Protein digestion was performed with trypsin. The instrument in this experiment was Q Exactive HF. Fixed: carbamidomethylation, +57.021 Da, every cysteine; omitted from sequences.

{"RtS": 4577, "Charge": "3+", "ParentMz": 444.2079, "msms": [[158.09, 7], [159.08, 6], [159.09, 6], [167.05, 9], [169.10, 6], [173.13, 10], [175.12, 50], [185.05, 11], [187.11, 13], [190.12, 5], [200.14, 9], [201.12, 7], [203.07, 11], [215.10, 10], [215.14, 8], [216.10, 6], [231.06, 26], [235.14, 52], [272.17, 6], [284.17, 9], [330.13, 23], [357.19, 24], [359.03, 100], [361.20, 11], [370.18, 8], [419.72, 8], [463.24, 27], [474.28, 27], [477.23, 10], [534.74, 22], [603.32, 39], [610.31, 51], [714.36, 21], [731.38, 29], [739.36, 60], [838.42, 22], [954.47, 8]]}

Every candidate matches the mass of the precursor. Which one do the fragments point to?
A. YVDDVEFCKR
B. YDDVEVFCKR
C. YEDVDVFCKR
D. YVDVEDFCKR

Best fit: A

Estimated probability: 0.99
What each peak is: 175.12 = y1 | 463.24 = y3 | 610.31 = y4 | 739.36 = y5 | 370.18 = y5++ | 838.42 = y6 | 419.72 = y6++ | 477.23 = y7++ | 534.74 = y8++ | 158.09 = y1-NH3 | 235.14 = a2 | 187.11 = int VD-CO | 203.07 = int DD-CO | 215.10 = int VD | 231.06 = int DD | 330.13 = int VDD